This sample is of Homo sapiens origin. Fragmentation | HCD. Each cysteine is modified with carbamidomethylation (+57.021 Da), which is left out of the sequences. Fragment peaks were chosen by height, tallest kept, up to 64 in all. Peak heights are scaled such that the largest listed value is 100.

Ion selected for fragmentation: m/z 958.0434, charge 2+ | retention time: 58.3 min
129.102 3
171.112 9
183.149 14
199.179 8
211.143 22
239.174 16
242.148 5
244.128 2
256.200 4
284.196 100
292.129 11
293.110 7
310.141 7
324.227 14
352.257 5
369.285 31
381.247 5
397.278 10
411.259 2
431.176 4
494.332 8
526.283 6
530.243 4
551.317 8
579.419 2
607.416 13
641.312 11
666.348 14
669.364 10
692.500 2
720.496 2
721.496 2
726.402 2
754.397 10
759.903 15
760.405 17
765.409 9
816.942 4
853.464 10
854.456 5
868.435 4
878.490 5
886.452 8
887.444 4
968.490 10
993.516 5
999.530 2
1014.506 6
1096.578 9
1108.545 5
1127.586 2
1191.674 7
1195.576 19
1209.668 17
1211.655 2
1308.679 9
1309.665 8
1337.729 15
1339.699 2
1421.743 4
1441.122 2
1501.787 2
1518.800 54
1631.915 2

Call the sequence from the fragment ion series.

Neutral mass 1914.072 Da (precursor m/z 958.0434, 2+).

y ions, from the C-terminus, starting at water plus a proton (19.018):
y2 310.141: +291.123 = a gap (could be Q + Y, in either order)
y4 551.317: +241.176 = a gap (could be K + L/I, in either order)
y5 666.348: +115.031 = D
y6 765.409: +99.061 = V
y7 878.490: +113.081 = L/I
y8 993.516: +115.026 = D
y9 1108.545: +115.029 = D
y10 1195.576: +87.031 = S
y11 1308.679: +113.103 = L/I
y13 1518.800: +210.121 = a gap (could be L/I + P, in either order)
Beyond the last y ion, up to the whole peptide (MH+): 396.28 = a gap that this step does not resolve

The b-ion series, read from the N-terminus, with a start of 1.007 (one proton):
b2 171.112: +170.105 = a gap (could be A + V, or G + L/I, in either order)
b3 284.196: +113.084 = L/I
b4 397.278: +113.082 = L/I
b5 494.332: +97.054 = P
b6 607.416: +113.084 = L/I
b7 720.496: +113.080 = L/I

Putting the steps together: <170.105>LLPLLSDDLVD<241.176><291.123>. This is not a full sequence. Read L as L or I.

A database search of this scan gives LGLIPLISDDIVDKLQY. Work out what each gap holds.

LG accounts for the 170.105 gap (calc. 170.106).
KL accounts for the 241.176 gap (calc. 241.179).
QY accounts for the 291.123 gap (calc. 291.122).
Total: 1914.071 Da calculated, 1914.072 Da from the precursor.

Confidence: confident, 99%
Ion assignments: 310.14 is y2; 551.32 is y4; 666.35 is y5; 765.41 is y6; 878.49 is y7; 993.52 is y8; 1108.55 is y9; 1195.58 is y10; 1308.68 is y11; 1421.74 is y12; 1518.80 is y13; 759.90 is y13^2+; 171.11 is b2; 284.20 is b3; 397.28 is b4; 494.33 is b5; 607.42 is b6; 720.50 is b7; 292.13 is y2-H2O; 293.11 is y2-NH3; 1501.79 is y13-NH3; 256.20 is a3; 369.29 is a4; 579.42 is a6; 692.50 is a7; 183.15 is internal-IP-CO; 211.14 is internal-IP; 242.15 is internal-LQ; 244.13 is internal-DK; 324.23 is internal-LIP; 381.25 is internal-GLIP; 411.26 is internal-PLIS; 431.18 is internal-ISDD; 526.28 is internal-PLISD; 641.31 is internal-PLISDD; 760.41 is y13^2+ isotope